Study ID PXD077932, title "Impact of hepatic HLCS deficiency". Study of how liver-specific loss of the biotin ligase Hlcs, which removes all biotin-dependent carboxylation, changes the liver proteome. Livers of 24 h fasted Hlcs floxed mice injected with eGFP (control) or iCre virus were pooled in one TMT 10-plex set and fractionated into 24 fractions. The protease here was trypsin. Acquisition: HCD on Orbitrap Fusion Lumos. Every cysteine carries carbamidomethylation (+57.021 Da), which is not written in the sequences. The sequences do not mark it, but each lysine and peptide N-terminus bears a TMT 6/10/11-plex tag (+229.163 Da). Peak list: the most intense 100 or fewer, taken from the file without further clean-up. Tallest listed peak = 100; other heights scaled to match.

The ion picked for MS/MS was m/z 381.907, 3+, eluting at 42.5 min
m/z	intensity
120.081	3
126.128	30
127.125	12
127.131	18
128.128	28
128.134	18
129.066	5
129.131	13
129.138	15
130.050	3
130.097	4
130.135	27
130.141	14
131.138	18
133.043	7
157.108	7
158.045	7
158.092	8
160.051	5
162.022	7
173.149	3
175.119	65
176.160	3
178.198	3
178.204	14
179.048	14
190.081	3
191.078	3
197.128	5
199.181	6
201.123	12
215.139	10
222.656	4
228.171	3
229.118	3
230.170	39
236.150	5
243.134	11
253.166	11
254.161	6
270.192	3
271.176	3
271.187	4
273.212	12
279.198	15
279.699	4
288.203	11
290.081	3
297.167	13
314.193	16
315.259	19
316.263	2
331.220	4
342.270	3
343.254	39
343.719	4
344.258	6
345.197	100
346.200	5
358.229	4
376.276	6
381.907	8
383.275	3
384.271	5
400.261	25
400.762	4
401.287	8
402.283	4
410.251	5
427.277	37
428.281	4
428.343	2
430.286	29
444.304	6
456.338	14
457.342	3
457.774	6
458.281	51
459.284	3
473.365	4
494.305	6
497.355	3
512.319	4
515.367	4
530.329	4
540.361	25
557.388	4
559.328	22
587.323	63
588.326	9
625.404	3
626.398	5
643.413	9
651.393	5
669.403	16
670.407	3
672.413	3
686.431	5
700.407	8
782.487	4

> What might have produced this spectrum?
DLEIIRR
Estimated confidence: firm
Other contenders: n/a

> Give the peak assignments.
y1	175.119
y2	331.220
y3	444.304
y3 2+	222.656
y4	557.388
y4 2+	279.198
y5	686.431
y5 2+	343.719
y6 2+	400.261
b1	345.197
b2	458.281
b3	587.323
b4	700.407
y1-H2O	157.108
y1-NH3	158.092
y2-NH3	314.193
y3-NH3	427.277
y4-NH3	540.361
y5-NH3	669.403
y6-NH3	782.487
a2	430.286
a3	559.328
a4	672.413
prec 3+	381.907
LE-CO internal	215.139
LE internal	243.134
IR internal	270.192
IIR internal	383.275
EIIR internal	512.319
cleaved tag	230.170
tag reporter	126.128
tag reporter	127.125
tag reporter	127.131
tag reporter	128.128
tag reporter	128.134
tag reporter	129.131
tag reporter	129.138
tag reporter	130.135
tag reporter	130.141
tag reporter	131.138
y4 2+ M+1	279.699
b1 M+1	346.200
y6 2+ M+1	400.762
y3-NH3 M+1	428.281
b2 M+1	459.284
b3 M+1	588.326
y5-NH3 M+1	670.407

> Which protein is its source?
LYR motif-containing protein 4 (Lyrm4, Q8K215), residues 62 to 68.